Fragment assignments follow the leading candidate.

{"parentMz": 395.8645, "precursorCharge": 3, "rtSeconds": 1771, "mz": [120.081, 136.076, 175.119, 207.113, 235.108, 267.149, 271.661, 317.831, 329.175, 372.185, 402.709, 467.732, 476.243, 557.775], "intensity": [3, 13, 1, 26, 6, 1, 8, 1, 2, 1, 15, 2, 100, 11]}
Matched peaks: y1 = 175.119; y4^2 = 271.661; y5^2 = 329.175; y6^2 = 402.709; y7^2 = 476.243; y7^3 = 317.831; y8^2 = 557.775; y8^3 = 372.185; b2 = 235.108; y7-NH3^2 = 467.732; a2 = 207.113; imm(F) = 120.081; imm(Y) = 136.076
Rank 1: AYFFDNPRR - 0.99
Modifications: none
Elemental formula: C55H76N16O14
Theoretical neutral mass: 1184.5727 Da
Precursor error: -0.9 ppm
Explained intensity: 99%
Bonds covered: 6 of 8
Neutral mass: 1184.572 Da

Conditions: The method of fragmentation was HCD. No biological sample was used; the peptides were synthesised.